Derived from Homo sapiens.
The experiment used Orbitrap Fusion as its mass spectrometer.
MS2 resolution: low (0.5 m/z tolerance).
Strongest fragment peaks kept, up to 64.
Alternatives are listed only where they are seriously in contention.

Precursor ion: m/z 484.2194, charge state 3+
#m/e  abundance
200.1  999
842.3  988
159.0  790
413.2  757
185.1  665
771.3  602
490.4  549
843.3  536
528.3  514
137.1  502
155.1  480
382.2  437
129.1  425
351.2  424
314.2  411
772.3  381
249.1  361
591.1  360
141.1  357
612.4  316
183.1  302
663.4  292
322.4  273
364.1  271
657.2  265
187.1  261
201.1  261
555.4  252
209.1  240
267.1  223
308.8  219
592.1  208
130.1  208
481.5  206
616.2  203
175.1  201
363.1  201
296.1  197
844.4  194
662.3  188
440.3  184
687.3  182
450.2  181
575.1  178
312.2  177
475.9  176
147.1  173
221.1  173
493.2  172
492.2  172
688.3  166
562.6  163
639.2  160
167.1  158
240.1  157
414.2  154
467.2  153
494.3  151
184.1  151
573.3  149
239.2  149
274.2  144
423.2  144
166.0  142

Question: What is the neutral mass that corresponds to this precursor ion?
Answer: Applying (m/z − 1.00728) × 3 yields 1449.636 Da.

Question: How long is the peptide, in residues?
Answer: 12 amino acid residues.

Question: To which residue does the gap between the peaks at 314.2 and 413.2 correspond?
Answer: The gap is 99.0, which matches valine (V), residue mass 99.1.

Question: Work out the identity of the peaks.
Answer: y1 = 185.1 | y2 = 314.2 | y3 = 413.2 | y4 = 528.3 | y5 = 657.2 | y6 = 771.3 | y7 = 842.3 | y8 2+ = 490.4 | y10 2+ = 612.4 | y1-H2O = 167.1 | y5-H2O = 639.2 | b6-H2O = 662.3 | a2 = 200.1 | y3 13C = 414.2 | y6 13C = 772.3 | y7 13C = 843.3

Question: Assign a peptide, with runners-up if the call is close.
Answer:
* NIDEHANEDVER(+10) - 99%

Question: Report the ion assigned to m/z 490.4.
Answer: m/z 490.4: y8 2+, the last 8 residues (HANEDVER), charge 2+.

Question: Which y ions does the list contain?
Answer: y1, y2, y3, y4, y5, y6, y7, y8 and y10.